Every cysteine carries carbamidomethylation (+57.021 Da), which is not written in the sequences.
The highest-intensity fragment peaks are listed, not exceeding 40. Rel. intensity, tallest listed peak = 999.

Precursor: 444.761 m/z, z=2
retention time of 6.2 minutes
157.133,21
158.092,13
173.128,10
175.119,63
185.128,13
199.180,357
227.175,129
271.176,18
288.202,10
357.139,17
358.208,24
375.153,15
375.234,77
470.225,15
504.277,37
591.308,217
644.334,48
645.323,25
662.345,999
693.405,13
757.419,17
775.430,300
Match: ILASESIR [secure, 99%]
Modified residues: none; Observed mass: 887.507 Da; Order not shown by the fragments: none
Matched peaks: 662.345 (y6), 199.180 (a2), 775.430 (y7), 591.308 (y5), 227.175 (b2), 375.234 (y3), 175.119 (y1), 644.334 (y6-18), 504.277 (y4), 645.323 (y6-17), 358.208 (y3-17), 157.133 (int(LA-28)), 271.176 (y2-17), 757.419 (y7-18), 375.153 (int(ASES)), 158.092 (y1-17), 185.128 (int(LA)), 288.202 (y2)

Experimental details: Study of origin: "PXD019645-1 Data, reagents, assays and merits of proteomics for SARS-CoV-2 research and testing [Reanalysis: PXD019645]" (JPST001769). Enzymatic digestion was performed using trypsin. MS/MS acquired on Orbitrap Fusion Lumos.